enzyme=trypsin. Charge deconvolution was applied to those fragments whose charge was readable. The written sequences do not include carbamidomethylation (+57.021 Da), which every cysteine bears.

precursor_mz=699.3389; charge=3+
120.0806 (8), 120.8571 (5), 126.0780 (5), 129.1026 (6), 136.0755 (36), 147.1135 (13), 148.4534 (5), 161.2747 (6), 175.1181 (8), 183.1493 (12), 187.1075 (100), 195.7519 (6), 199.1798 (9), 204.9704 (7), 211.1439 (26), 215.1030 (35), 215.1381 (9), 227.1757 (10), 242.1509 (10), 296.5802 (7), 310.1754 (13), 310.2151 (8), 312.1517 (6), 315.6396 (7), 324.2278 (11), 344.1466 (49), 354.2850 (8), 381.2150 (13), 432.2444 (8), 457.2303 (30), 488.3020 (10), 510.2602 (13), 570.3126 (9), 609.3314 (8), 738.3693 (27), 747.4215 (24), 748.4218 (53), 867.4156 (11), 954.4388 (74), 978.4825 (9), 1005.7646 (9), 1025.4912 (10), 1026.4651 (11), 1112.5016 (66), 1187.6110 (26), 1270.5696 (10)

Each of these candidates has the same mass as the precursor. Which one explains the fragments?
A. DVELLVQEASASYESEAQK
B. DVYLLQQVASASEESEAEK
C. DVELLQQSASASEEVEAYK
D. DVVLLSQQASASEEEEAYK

Result: C, DVELLQQSASASEEVEAYK. Matched ions (b and y): 5 for A, 2 for B, 15 for C and 5 for D.

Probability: 99%
Assigned peaks: 129.10: y1-H2O; 136.08: immonium Y; 147.11: y1; 187.11: a2; 199.18: int(LL-CO); 215.10: b2; 227.18: int(LL); 242.15: int(LQ); 310.18: y2; 344.15: b3; 381.22: y3; 457.23: b4; 510.26: y4; 570.31: b5; 609.33: y5; 738.37: y6; 867.42: y7; 954.44: y8; 1025.49: y9; 1112.50: y10; 1270.57: y12